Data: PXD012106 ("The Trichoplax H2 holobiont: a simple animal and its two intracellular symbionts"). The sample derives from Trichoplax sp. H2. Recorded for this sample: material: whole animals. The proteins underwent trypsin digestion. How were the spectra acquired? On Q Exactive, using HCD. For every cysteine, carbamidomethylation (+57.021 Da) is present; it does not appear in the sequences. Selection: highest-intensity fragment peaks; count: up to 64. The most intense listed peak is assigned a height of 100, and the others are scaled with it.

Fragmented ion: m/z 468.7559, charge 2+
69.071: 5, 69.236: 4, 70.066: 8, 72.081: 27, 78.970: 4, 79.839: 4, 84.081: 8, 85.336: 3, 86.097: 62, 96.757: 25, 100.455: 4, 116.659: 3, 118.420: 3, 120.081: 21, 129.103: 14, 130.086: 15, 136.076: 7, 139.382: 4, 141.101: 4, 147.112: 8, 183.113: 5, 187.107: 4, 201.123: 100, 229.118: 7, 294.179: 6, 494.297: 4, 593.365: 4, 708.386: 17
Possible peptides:
#1 DLDVSIFK - very strong
Mods: none | Precursor error: +0.9 ppm | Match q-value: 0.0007 | Precursor neutral mass: 935.497 Da
Assigned peaks: 147.112 -> y_1+, 294.179 -> y_2+, 494.297 -> y_4+, 593.365 -> y_5+, 708.386 -> y_6+, 229.118 -> b_2+, 129.103 -> y_1-H2O+, 130.086 -> y_1-NH3+, 201.123 -> a_2+, 187.107 -> int VS, 72.081 -> Imm-V, 84.081 -> Imm-K-NH3, 86.097 -> Imm-L/I, 120.081 -> Imm-F